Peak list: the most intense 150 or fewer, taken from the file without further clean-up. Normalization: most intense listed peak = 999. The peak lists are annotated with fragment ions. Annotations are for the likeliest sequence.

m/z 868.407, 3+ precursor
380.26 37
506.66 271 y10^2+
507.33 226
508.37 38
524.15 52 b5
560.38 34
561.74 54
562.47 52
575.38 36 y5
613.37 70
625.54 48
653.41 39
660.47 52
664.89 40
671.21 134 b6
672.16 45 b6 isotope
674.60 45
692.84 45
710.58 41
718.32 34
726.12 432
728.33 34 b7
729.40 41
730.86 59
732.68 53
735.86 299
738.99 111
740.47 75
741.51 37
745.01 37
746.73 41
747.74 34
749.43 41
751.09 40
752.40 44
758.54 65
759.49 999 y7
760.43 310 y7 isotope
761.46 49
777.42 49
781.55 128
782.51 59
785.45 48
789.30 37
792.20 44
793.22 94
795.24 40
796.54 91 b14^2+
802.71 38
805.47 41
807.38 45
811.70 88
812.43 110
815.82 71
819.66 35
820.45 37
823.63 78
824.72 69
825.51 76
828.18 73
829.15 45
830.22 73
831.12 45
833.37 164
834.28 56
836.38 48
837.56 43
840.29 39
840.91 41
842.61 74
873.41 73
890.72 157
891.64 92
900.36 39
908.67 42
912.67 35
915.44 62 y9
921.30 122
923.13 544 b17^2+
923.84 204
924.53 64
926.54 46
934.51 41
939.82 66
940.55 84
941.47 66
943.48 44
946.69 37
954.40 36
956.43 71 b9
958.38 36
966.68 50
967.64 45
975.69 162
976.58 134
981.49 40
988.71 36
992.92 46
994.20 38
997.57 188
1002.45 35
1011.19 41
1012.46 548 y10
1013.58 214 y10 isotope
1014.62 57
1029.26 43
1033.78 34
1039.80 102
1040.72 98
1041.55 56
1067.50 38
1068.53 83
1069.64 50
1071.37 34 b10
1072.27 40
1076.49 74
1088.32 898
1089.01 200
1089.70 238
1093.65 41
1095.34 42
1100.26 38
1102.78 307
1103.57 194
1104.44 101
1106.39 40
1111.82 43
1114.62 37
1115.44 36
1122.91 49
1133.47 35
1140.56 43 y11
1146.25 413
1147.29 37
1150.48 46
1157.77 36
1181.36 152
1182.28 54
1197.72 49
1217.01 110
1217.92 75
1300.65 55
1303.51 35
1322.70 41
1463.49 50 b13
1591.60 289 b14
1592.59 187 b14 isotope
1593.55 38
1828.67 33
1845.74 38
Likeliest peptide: SAMYAFGDLDNDYQPGVPSTVTVR
Chance of being right: 90%
Mods: none
Explained intensity: 28%
Backbone bonds with an ion: 10 of 23
Source protein: Surface glycoprotein (TCDM_04964, V5AZZ1)
Location: 257-280
Neutral mass: 2602.199 Da

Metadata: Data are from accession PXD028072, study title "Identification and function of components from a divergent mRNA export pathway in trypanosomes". Sample origin: Trypanosoma cruzi Dm28c. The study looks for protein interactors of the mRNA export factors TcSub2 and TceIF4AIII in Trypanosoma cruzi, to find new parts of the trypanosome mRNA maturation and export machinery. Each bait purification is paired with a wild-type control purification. The sample: strain: Dm28c; genotype: wild type. The digesting enzyme was trypsin. Tandem mass spectra were obtained on LTQ Orbitrap XL ETD. Expect fragment mass errors of up to 0.5 m/z.